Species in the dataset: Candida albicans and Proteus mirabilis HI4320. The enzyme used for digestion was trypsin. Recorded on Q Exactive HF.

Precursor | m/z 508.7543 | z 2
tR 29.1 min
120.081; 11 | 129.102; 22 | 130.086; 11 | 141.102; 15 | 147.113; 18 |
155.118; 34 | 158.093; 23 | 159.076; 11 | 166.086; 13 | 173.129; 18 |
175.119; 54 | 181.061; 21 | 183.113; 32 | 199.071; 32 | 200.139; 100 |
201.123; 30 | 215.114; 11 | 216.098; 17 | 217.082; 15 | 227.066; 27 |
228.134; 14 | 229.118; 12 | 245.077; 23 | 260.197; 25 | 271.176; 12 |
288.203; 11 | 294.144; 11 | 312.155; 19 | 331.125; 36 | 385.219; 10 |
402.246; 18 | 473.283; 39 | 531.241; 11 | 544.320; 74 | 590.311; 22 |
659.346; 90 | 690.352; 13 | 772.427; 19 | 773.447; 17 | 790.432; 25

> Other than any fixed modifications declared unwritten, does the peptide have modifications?
No, there is none to report.

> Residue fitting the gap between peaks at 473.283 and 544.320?
Between the peaks lies a gap of 71.037, matching alanine (A), for which the residue mass is 71.037.

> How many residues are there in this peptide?
It has 9 residues.

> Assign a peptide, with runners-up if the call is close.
{"EDIDAANIR": "almost certain"}

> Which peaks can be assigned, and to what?
158.093: y1-17 | 175.119: y1 | 200.139: int NI-28 | 201.123: int DI-28 | 217.082: a2 | 227.066: b2-18 | 228.134: int NI | 229.118: int DI | 245.077: b2 | 271.176: y2-17 | 288.203: y2 | 385.219: y3-17 | 402.246: y3 | 473.283: y4 | 544.320: y5 | 659.346: y6 | 772.427: y7

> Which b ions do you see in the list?
b2.

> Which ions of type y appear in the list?
y1, y2, y3, y4, y5, y6 and y7.

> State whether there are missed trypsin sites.
Zero missed sites.

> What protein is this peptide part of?
Exported protein (PMI2036, B4F0Q4, Proteus mirabilis), residues 85 to 93.